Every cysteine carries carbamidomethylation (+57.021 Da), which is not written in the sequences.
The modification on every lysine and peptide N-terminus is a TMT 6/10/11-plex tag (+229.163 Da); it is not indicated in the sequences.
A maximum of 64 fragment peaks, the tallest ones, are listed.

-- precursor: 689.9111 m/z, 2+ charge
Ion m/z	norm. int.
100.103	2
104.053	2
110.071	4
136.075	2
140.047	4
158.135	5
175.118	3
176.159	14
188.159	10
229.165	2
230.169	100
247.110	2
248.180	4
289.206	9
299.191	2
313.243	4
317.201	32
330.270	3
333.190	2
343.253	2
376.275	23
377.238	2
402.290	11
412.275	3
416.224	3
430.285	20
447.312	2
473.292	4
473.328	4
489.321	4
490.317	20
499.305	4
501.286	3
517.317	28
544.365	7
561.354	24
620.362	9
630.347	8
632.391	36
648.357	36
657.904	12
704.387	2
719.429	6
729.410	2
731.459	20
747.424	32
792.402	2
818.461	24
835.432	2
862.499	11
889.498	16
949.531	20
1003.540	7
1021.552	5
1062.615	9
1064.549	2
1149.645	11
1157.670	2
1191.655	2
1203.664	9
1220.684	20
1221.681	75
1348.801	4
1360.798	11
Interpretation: SLSMVAANK
Chance of being right: 99%
PTMs: only the fixed ones; Formula: C54[13C]8H109N13[15N]2O17S; Theoretical neutral mass: 1377.8056 Da; Intensity explained: 68%; Backbone bonds with an ion: 8 of 8; Neutral mass: 1377.808 Da; Order taken from the database: none
Interpreted peaks: 230.17 tag ion | 648.36 b4 | 632.39 y4 | 747.42 b5 | 317.20 b1 | 517.32 b3 | 818.46 b6 | 561.35 y3 | 376.28 y1 | 949.53 y7 | 490.32 y2 | 731.46 y5 | 430.29 b2 | 889.50 b7 | 862.50 y6 | 402.29 a2 | 620.36 a4 | 1062.62 y8 | 289.21 a1 | 630.35 b4-H2O | 1003.54 b8 | 719.43 a5 | 489.32 a3 | 499.31 b3-H2O | 473.29 y2-NH3 | 412.28 b2-H2O | 104.05 imm(M) | 729.41 b5-H2O

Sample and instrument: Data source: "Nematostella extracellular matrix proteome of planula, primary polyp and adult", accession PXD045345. Origin (species): Nematostella vectensis. Sample conditions: material: decellularized mesoglea (extracellular matrix). enzyme=trypsin. What were the spectra measured on? Q Exactive.